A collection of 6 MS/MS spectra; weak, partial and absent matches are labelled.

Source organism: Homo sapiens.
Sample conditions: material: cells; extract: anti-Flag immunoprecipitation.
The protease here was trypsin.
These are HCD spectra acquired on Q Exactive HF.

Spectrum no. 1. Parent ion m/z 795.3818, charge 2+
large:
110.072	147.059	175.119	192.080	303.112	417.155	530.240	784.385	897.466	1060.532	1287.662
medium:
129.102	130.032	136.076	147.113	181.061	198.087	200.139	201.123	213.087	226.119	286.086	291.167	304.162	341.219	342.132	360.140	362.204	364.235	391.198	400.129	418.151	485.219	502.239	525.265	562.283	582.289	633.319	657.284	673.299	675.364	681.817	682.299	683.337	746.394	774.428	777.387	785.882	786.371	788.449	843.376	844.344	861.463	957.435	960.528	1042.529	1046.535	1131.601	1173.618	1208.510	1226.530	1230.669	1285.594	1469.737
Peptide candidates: {"C[Propionamide]QNIYLTTGYAGSK": "70%", "anything else": "30%"}
Neutral mass: 1588.749 Da
Explained peaks: 1060.532 = y10, 417.155 = b3, 897.466 = y9, 784.385 = y8, 303.112 = b2, 1287.662 = y12, 147.059 = a1, 530.240 = b4, 683.337 = y7, 582.289 = y6, 129.102 = y1-H2O, 1173.618 = y11, 291.167 = y3, 362.204 = y4, 136.076 = immonium Y, 147.113 = y1, 400.129 = b3-NH3, 286.086 = b2-NH3, 1042.529 = y10-H2O, 525.265 = y5, 391.198 = internal NIY

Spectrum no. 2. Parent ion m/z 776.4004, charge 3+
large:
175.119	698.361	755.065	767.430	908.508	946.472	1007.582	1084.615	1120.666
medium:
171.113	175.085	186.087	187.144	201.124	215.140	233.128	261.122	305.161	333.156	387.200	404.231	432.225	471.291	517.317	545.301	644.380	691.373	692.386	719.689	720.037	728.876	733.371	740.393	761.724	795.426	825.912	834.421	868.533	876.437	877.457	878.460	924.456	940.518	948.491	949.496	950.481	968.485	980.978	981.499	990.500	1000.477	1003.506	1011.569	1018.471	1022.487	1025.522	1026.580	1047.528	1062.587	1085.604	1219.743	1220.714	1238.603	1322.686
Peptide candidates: no confident match
Neutral mass: 2326.179 Da

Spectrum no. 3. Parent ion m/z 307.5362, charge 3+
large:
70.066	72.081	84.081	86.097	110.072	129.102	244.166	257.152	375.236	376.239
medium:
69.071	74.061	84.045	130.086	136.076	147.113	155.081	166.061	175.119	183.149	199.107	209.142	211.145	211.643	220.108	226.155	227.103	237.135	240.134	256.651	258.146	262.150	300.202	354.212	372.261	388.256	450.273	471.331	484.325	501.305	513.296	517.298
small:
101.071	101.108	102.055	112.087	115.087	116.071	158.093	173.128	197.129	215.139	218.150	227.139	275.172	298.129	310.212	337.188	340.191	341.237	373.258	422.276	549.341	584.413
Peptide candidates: {"[Glu->pyro-Glu]-EKPIVKPK": "40%", "anything else": "60%"}
Neutral mass: 919.587 Da
Explained peaks: 129.102 = y1-H2O, 84.081 = immonium K-NH3, 70.066 = immonium P, 72.081 = immonium V, 86.097 = immonium L/I, 244.166 = y2, 147.113 = y1, 226.155 = y2-H2O, 450.273 = b4, 240.134 = b2, 130.086 = y1-NH3, 84.045 = a1, 372.261 = y3, 74.061 = y1++, 471.331 = y4, 341.237 = y6++, 422.276 = a4, 337.188 = b3, 310.212 = internal PIV, 227.139 = y2-NH3, 549.341 = b5, 102.055 = immonium E, 101.108 = immonium K, 275.172 = b5++, 584.413 = y5

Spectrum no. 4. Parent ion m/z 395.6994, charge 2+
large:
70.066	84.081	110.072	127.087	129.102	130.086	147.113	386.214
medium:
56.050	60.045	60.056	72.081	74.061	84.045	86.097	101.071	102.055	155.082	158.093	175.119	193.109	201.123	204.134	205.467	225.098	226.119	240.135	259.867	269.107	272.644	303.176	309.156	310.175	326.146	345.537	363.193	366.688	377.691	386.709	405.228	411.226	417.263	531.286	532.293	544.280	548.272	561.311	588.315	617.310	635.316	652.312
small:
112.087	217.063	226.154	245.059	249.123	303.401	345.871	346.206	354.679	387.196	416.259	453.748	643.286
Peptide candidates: {"GPSHTYK as its M+1 isotope": "99%"}
Molecular formula: C35H52N10O11; Bond coverage: 5 of 6; Organism: Homo sapiens; Neutral mass: 789.384 Da (M+1 peak)
Explained peaks: 129.102 = y1-H2O, 84.081 = immonium K-NH3, 70.066 = immonium P, 110.072 = immonium H, 147.113 = y1, 127.087 = a2, 130.086 = y1-NH3, 635.316 = y5, 155.082 = b2, 366.688 = y6++, 411.226 = y3, 309.156 = y5-H2O++, 74.061 = immonium T, 326.146 = internal SHT, 310.175 = y2, 617.310 = y5-H2O, 60.045 = immonium S, 643.286 = b6

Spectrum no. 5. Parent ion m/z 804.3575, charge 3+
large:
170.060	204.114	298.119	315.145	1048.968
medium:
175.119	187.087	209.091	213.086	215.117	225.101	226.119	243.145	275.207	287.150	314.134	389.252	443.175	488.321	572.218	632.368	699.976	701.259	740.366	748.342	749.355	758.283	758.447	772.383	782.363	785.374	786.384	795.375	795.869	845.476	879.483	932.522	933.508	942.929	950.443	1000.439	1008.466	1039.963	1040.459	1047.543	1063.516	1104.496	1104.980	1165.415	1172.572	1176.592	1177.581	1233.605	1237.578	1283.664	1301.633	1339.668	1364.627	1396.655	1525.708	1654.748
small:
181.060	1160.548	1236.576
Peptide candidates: {"WQPDTEEE[Carbamidomethyl]YEDSSGNVVNKK": "35%", "WQPDTEEEYE[Carbamidomethyl]DSSGNVVNKK": "25%", "WQPDTEE[Carbamidomethyl]EYEDSSGNVVNKK": "10%", "anything else": "30%"}
Too few site-determining ions to place the modification firmly.
Neutral mass: 2410.051 Da
Explained peaks for the first candidate: 1048.968 = y18++, 298.119 = b2-NH3, 315.145 = b2, 1040.459 = y18-NH3++, 1047.543 = y10, 932.522 = y9, 389.252 = y3, 1176.592 = y11, 942.929 = y16++, 1039.963 = y18-H2O++, 572.218 = internal PDTEE, 1339.668 = y12, 488.321 = y4, 226.119 = internal QP, 243.145 = internal NK, 1104.496 = y19-NH3++, 1525.708 = y13, 758.283 = internal PDTEEE[Carbamidomethyl], 213.086 = internal PD, 845.476 = y8, 443.175 = internal PDTE, 275.207 = y2, 1654.748 = y14, 314.134 = internal PDT, 758.447 = y7, 287.150 = a2, 1000.439 = y17++

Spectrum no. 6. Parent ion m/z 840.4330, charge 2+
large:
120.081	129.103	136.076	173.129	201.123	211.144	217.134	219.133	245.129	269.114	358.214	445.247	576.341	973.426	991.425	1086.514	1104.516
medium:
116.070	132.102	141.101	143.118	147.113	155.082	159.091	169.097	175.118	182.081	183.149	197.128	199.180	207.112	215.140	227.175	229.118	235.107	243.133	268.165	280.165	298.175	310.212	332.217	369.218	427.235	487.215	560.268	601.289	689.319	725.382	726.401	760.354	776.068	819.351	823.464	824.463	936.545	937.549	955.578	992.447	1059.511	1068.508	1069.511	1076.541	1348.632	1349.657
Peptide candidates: {"APVTFDESGSLPFLSL": "99%"}
Molecular formula: C78H118N16O25; Precursor error: +3.6 ppm; Bond coverage: 9 of 15; Organism: Homo sapiens; Neutral mass: 1678.851 Da
Explained peaks: 120.081 = immonium F, 219.133 = y2, 973.426 = b10-H2O, 1086.514 = b11-H2O, 201.123 = y2-H2O, 1104.516 = b11, 576.341 = y5, 358.214 = internal LPF, 991.425 = b10, 445.247 = internal PVTF, 132.102 = y1, 332.217 = y3, 760.354 = b7, 560.268 = internal PVTFD, 268.165 = b3, 169.097 = b2, 1348.632 = b13, 280.165 = internal PVT-H2O, 298.175 = internal PVT, 141.101 = a2, 369.218 = b4